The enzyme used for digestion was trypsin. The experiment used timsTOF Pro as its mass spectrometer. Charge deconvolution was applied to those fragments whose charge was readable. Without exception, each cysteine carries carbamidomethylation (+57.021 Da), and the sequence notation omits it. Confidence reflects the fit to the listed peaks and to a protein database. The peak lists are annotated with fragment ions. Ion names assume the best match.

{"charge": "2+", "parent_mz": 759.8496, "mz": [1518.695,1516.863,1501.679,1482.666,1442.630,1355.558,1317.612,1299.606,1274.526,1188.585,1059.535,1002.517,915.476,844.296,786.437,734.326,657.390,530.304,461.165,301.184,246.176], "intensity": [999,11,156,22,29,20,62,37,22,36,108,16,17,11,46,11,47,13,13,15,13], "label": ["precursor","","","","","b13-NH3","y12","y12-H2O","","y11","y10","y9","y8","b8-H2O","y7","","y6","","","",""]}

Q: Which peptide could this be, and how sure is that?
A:
1) SNEEGSEEKGPEVK 0.99

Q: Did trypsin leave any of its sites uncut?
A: Uncut after K9; total 1.

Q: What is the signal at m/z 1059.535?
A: m/z 1059.535 is identified as y10, representing the last 10 residues (GSEEKGPEVK), charge 1+.

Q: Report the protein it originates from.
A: 14-3-3 protein sigma (Sfn, O70456), residues 69 to 82.

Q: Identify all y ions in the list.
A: y6, y7, y8, y9, y10, y11 and y12.